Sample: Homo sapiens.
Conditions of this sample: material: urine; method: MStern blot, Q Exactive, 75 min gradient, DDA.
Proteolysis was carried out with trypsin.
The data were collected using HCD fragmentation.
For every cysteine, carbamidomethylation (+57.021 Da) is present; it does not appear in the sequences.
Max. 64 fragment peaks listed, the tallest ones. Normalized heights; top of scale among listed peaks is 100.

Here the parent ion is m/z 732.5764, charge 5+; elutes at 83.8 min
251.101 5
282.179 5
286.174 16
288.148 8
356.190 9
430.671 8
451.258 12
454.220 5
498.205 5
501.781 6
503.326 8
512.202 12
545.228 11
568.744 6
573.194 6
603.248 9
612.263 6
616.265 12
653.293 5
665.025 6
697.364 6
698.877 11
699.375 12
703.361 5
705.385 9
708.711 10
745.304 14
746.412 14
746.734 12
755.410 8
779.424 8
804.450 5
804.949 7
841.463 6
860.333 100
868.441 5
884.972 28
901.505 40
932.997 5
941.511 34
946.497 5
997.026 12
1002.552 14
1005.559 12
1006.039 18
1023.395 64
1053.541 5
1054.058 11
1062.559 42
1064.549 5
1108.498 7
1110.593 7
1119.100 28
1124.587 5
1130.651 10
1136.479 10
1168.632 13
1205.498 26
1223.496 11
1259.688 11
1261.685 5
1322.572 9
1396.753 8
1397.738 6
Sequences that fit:
  RMPCAEDYLSVVLNQLCVLHEKTPVSDRVTK picked at isotope +1 (highly likely)
Mods: only the fixed ones; Calculated monoisotopic mass: 3656.8477 Da; Bond coverage: 23 of 30; Protein match: Albumin (ALB, P02768); Measured neutral mass: 3657.846 Da (M+1 peak); Order taken from the database: R1-M2, P3-C4, N14-Q15, S26-D27, R28-K31
Fragment annotation: 503.326 y4; 705.385 y6; 804.450 y7; 901.505 y8; 451.258 y8^2+; 1002.552 y9; 501.781 y9^2+; 1130.651 y10; 1259.688 y11; 1396.753 y12; 698.877 y12^2+; 755.410 y13^2+; 804.949 y14^2+; 884.972 y15^2+; 941.511 y16^2+; 1062.559 y18^2+; 708.711 y18^3+; 1119.100 y19^2+; 746.412 y19^3+; 1168.632 y20^2+; 779.424 y20^3+; 1261.685 y22^2+; 841.463 y22^3+; 288.148 b2; 545.228 b4; 616.265 b5; 745.304 b6; 860.333 b7; 430.671 b7^2+; 1023.395 b8; 512.202 b8^2+; 1136.479 b9; 568.744 b9^2+; 1223.496 b10; 612.263 b10^2+; 1322.572 b11; 932.997 y16-NH3^2+; 997.026 y17-NH3^2+; 1053.541 y18-H2O^2+; 1054.058 y18-NH3^2+; 1110.593 y19-NH3^2+; 1205.498 b10-H2O; 603.248 b10-H2O^2+; 286.174 int SVV; 356.190 int LNQ; 573.194 int PCAED; 699.375 y12^2+ isotope